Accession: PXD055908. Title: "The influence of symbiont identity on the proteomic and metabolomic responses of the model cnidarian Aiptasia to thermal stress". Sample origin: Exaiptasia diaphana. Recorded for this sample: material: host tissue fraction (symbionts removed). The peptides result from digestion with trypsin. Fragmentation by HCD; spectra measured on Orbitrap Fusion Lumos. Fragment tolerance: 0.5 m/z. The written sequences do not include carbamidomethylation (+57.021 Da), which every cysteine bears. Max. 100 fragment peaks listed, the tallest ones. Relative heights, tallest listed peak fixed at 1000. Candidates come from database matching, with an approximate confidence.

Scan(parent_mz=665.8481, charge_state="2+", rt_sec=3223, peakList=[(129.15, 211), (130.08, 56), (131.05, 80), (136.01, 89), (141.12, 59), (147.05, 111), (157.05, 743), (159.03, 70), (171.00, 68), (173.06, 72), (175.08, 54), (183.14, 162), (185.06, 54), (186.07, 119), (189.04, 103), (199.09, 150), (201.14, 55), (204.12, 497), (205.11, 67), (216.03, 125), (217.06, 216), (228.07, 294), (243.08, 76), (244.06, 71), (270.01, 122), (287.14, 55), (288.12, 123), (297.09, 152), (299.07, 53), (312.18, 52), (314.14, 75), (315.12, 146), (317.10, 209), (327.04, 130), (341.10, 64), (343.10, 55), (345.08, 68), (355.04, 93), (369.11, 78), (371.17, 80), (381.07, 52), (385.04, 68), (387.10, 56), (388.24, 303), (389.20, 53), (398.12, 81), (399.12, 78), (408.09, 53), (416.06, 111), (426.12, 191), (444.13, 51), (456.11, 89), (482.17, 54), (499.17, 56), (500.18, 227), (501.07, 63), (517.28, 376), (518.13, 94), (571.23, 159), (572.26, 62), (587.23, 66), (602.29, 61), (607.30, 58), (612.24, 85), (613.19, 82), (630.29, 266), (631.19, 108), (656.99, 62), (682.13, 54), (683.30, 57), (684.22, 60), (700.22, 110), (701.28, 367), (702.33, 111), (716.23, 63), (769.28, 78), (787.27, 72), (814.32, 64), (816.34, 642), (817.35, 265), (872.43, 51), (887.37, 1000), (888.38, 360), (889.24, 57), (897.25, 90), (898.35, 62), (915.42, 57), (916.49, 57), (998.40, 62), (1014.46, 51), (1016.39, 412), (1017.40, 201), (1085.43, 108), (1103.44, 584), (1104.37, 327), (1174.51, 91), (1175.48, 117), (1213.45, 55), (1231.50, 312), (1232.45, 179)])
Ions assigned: 147.05 -> y1, 204.12 -> y2, 317.10 -> y3, 388.24 -> y4, 517.28 -> y5, 630.29 -> y6, 701.28 -> y7, 816.34 -> y8, 887.37 -> y9, 1016.39 -> y10, 1103.44 -> y11, 1174.51 -> y12, 1231.50 -> y13, 157.05 -> b2, 228.07 -> b3, 315.12 -> b4, 444.13 -> b5, 814.32 -> b9, 1014.46 -> b11, 186.07 -> y2-H2O, 299.07 -> y3-H2O, 371.17 -> y4-NH3, 499.17 -> y5-H2O, 500.18 -> y5-NH3, 998.40 -> y10-H2O, 1085.43 -> y11-H2O, 1213.45 -> y13-H2O, 297.09 -> b4-H2O, 426.12 -> b5-H2O, 287.14 -> a4, 416.06 -> a5, 129.15 -> a2 or y1-H2O, 612.24 -> y6-H2O or b7-H2O, 389.20 -> y4+i, 501.07 -> y5-NH3+i, 518.13 -> y5+i, 631.19 -> y6+i, 702.33 -> y7+i, 817.35 -> y8+i, 888.38 -> y9+i, 1017.40 -> y10+i, 1104.37 -> y11+i, 1232.45 -> y13+i
Peptide: VGASEADAIEAIGK
Reliability: 0.99
PTMs: none; Mass error: +3.0 ppm; Protein match: Band 7 domain-containing protein (A0A913WYE1); Residues: 322-335